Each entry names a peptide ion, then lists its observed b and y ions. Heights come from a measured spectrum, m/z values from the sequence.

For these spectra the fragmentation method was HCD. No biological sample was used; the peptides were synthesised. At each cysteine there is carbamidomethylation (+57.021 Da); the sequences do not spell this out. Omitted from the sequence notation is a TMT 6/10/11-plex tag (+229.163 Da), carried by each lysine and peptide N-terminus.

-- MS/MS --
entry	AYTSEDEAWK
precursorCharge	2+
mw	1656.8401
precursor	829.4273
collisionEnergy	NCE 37
        MZ         RA Annotation
================================
   301.207        999         b1
   376.276        999         y1
   896.420        909         b6
   562.355        699         y2
  1025.463        699         b7
   464.271        629         b2
   762.435        569         y4
  1096.500        549         b8
   633.392        519         y3
   565.318        360         b3
  1093.536        240         y7
  1194.584        230         y8
   781.393        210         b5
   877.462        210         y5
  1357.647        210         y9
   652.350        200         b4
  1282.579        140         b9
  1006.504        120         y6

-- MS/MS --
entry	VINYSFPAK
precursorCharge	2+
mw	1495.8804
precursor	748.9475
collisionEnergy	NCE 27
        MZ         RA Annotation
================================
   544.366        999         y3
   329.239        719         b1
   442.323        470         b2
   778.466        430         y5
   953.529        390         b6
   376.276        380         y1
  1055.572        360         y7
   719.429        350         b4
   691.434        340         y4
  1168.656        330         y8
   556.366        320         b3
   806.461        280         b5
   941.529        140         y6
  1121.619         90         b8
   447.313         20         y2

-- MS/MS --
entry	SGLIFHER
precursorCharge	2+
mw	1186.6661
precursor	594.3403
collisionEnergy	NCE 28
        MZ         RA Annotation
================================
   175.119        999         y1
  1013.562        430         b7
   747.460        420         b5
   600.392        370         b4
   507.285        240      b7 2+
   588.289        210         y4
   442.763        200      b6 2+
   487.308        190         b3
   317.202        180         b1
   884.519        160         b6
   871.478        140         y7
   701.373        110         y5
   441.220        100         y3
   304.162         90         y2
   374.224         60         b2

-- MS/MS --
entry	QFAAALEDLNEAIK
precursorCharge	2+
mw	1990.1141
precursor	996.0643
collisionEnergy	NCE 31
        MZ         RA Annotation
================================
   376.276        999         y1
   358.229        777         b1
  1075.562        777         b8
   576.334        666         b3
   647.371        666         b4
   718.409        666         b5
   916.567        666         y6
   831.493        555         b6
   505.297        444         b2
   560.397        444         y3
  1160.636        444         y8
  1273.720        444         y9
  1344.757        444        y10
  1633.900        444        y13
   489.360        333         y2
   803.482        333         y5
   960.535        333         b7
  1031.593        333         y7
  1415.794        333        y11
  1486.831        333        y12
  1502.769        333        b12
  1615.853        333        b13
  1188.646        222         b9
  1431.732        222        b11
   689.440        111         y4
  1302.689        111        b10

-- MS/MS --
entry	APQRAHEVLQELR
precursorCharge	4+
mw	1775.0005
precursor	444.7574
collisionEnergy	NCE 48
        MZ         RA Annotation
================================
   445.762        999      b6 2+
   175.119        989         y1
   341.714        979      b4 2+
   301.207        899         b1
   288.203        739         y2
   510.283        519      b7 2+
   545.304        360         y4
   377.232        320      b5 2+
   417.246        260         y3
   658.388        160         y5
   526.319        150         b3
   753.457         80         b5
   340.524         50      b7 3+
   297.510         40      b6 3+
   398.260         40         b2
   559.817         40      b8 2+
   411.242         20      b9 3+
   682.420         20         b4
   757.457         20         y6
   890.516         10         b6

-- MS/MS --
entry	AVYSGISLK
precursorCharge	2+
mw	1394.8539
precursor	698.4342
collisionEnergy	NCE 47
        MZ         RA Annotation
================================
   301.207        999         b1
   400.276        410         b2
   376.276        260         y1
   707.393        140         b5
   563.339        120         b3
   576.392        110         y3
   650.371         90         b4
   489.360         70         y2
   746.497         30         y5
   820.477         30         b6
   833.529         30         y6
   907.509         30         b7
   996.593         20         y7
   689.476         10         y4

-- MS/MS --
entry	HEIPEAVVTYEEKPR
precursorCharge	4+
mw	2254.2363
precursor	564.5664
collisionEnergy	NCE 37
        MZ         RA Annotation
================================
   496.272        999         b2
   609.356        649         b3
   625.851        599      y8 2+
   710.904        569     y10 2+
   576.317        400      y7 2+
   775.425        320     y11 2+
   367.229        300         b1
   675.385        290      y9 2+
   823.951        200     y12 2+
  1151.626        130         y7
   525.793        120      y6 2+
   248.639        110      b2 2+
   305.182         80      b3 2+
   315.218         70      y3 2+
   418.229         70      b5 2+
   549.637         70     y12 3+
  1050.578         70         y6
  1250.694         70         y8
   272.172         60         y2
   379.740         60      y4 2+
   887.515         60         y5
   906.488         60         b6
   453.748         50      b6 2+
   835.451         50         b5
   629.430         40         y3
   758.472         40         y4
   175.119         30         y1
   184.118         30      b1 2+
   353.708         30      b4 2+
   444.261         30      y5 2+
  1349.763         20         y9
  1005.557         10         b7